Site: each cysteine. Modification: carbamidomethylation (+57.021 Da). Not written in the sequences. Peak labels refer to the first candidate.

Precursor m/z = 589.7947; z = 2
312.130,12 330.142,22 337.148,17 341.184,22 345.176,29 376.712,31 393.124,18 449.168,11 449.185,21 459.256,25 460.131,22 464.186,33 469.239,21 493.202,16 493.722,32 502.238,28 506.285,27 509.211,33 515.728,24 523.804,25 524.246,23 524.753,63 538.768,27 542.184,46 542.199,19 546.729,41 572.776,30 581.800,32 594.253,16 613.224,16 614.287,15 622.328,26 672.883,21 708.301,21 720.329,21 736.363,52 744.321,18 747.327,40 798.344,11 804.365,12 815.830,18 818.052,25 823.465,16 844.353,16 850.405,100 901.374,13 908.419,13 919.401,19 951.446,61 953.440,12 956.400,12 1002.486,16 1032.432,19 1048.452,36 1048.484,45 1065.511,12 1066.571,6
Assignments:
- y_4, 459.256
- y_5, 622.328
- y_6, 736.363
- y_7, 850.405
- y_8, 951.446
- y_9, 1065.511
- b_6, 720.329
- y_3-NH3, 341.184
- y_9-NH3, 1048.484
- y_9-H2O^2, 524.246
- b_7-NH3, 804.365
- NTN-H2O internal, 312.130
- NTN internal, 330.142
- TNNY internal, 493.202
ID: INTNNYTNPK
Conf.: confident, 99%
Runners-up: nothing close
Molecular formula: C50H79N15O18
Monoisotopic mass: 1177.5728 Da
Intensity explained: 31%
Bonds covered: 6 of 9
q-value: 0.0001
Protein match: Knr4/Smi1-like domain-containing protein (Fjoh_4614, A5FAZ7)
Residues: 269-278
Organism: Flavobacterium johnsoniae
Neutral mass: 1177.575 Da

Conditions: Sample origin: Flavobacterium johnsoniae. Digestion enzyme: trypsin. Measured on timsTOF Pro.